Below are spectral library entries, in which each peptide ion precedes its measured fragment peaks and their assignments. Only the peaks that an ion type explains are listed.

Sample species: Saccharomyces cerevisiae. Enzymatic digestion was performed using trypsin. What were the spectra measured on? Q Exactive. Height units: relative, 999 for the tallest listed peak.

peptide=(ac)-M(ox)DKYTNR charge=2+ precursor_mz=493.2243
84.081 519 immonium K-NH3
87.055 293 immonium N
175.118 352 y1
190.052 286 b1
390.208 445 y3
553.268 999 y4
681.367 350 y5
ID confidence: 0.99

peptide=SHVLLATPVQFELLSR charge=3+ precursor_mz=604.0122
169.133 440 internal PV-CO
175.119 285 y1
197.127 129 internal PV
225.097 408 b2
262.150 162 y2
277.117 94 internal FE
324.165 466 b3
325.186 163 internal PVQ
375.235 166 y3
437.249 405 b4
488.319 480 y4
550.332 437 b5
617.360 615 y5
621.369 292 b6
704.407 637 b7-H2O
722.413 569 b7
764.428 999 y6
875.466 412 y7-NH3
892.486 878 y7
991.554 254 y8
ID confidence: 0.99

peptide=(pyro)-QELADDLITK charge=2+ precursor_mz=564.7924
84.045 33 a1
84.081 105 immonium K-NH3
86.097 999 immonium L/I
88.040 27 immonium D
102.055 27 immonium E
129.102 112 y1-H2O
130.086 61 y1-NH3
147.113 122 y1
187.143 34 internal IT-CO
201.123 75 internal DL-CO
215.137 28 internal IT
227.173 21 internal LI
229.117 21 internal DL
230.148 21 y2-H2O
241.082 66 b2
243.132 74 internal EL
248.160 197 y2
300.155 19 internal LAD
302.098 35 internal ADD
326.170 85 a3
344.143 34 internal DDL
354.165 177 b3
361.241 54 y3
415.180 74 internal LADD
425.202 35 b4
474.326 32 y4
589.353 86 y5
704.381 256 y6
775.415 235 y7
ID confidence: 0.99